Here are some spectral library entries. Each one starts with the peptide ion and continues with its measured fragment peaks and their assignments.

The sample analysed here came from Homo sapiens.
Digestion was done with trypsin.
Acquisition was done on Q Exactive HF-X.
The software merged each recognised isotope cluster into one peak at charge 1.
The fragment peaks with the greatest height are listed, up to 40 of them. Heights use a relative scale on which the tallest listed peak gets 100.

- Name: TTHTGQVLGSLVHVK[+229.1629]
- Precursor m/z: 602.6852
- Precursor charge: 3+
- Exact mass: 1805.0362
"m/z (Th)","relative abundance","assignment"
"101.071","8","Imm-Q"
"104.053","8",""
"110.071","100","Imm-H"
"116.071","8",""
"120.081","8",""
"136.076","7",""
"158.092","7","int GQ-CO"
"175.119","34",""
"186.087","10","int GQ"
"201.069","8",""
"201.123","9","int SL"
"209.140","9","int VH-CO"
"219.080","7",""
"229.118","6",""
"230.170","48","whole tag"
"237.135","10","int VH"
"239.114","13","int TH"
"248.180","13",""
"285.156","7","int GQV"
"287.135","14","int TGQ"
"296.135","7","int HTG"
"322.151","9","b3-H2O"
"340.162","13","b3"
"376.276","80","y1"
"475.345","63","y2"
"572.350","14",""
"586.377","9",""
"612.404","89","y3"
"687.378","7",""
"711.472","16","y4"
"725.356","8","b7"
"758.415","14",""
"887.458","15",""
"968.610","13","y7"
"1018.591","16",""
"1049.630","13",""
"1081.692","11","y8"
"1140.694","14",""
"1204.651","90",""
"1649.975","7",""
//
Match confidence: 0.99

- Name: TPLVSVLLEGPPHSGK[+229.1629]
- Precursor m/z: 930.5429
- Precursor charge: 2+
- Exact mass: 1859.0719
"m/z (Th)","relative abundance","assignment"
"110.071","37","Imm-H"
"136.076","9",""
"155.082","10","int GP"
"171.113","16","a2"
"175.119","14",""
"183.149","21","int PL-CO"
"199.108","20","b2"
"211.144","26","int PL"
"227.103","9",""
"230.170","61","whole tag"
"248.180","14",""
"268.166","9",""
"294.182","10","b3-H2O"
"300.192","14","int LVS"
"310.213","26","int PLV"
"312.192","69","b3"
"376.276","28","y1"
"379.234","17",""
"383.265","13","a4"
"397.245","10","int PLVS"
"411.261","34","b4"
"426.753","9",""
"433.298","32","y2"
"473.328","22",""
"478.303","14",""
"480.282","34","b5-H2O"
"498.293","18","b5"
"520.330","51","y3"
"579.351","32","b6-H2O"
"597.361","12","b6"
"657.388","30","y4"
"710.445","10","b7"
"754.442","53","y5"
"851.495","70","y6"
"908.516","100","y7"
"1019.545","20","y8-H2O"
"1037.558","36","y8"
"1150.644","49","y9"
"1263.727","35","y10"
"1449.823","17","y12"
//
Match confidence: 0.99

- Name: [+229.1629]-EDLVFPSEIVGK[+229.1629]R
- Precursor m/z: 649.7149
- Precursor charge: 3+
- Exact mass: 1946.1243
"m/z (Th)","relative abundance","assignment"
"110.071","9",""
"120.081","14","Imm-F"
"175.119","6","y1"
"229.118","2","int DL"
"230.170","16","whole tag"
"248.181","3",""
"296.124","2","int PSE-H2O"
"314.135","3","int PSE"
"331.218","3","a1"
"359.212","4","b1"
"376.276","5",""
"442.323","3",""
"474.240","17","b2"
"529.366","2",""
"572.372","5","y3-NH3"
"579.382","3",""
"587.324","14","b3"
"658.397","2","a4"
"671.440","4","y4-NH3"
"686.392","19","b4"
"688.466","3","y4"
"801.550","11","y5"
"805.465","2","a5"
"833.461","13","b5"
"1017.626","2","y7"
"1097.653","4","y8-NH3"
"1114.678","26","y8"
"1146.586","3","b8"
"1261.746","16","y9"
"1360.813","4","y10"
"1473.899","6","y11"
"1589.925","2",""
"1635.891","3",""
"1717.967","2",""
"1772.995","3",""
"1792.012","33",""
"1929.121","3",""
"1948.136","100",""
"2004.175","6",""
"2135.214","2",""
//
Match confidence: 0.99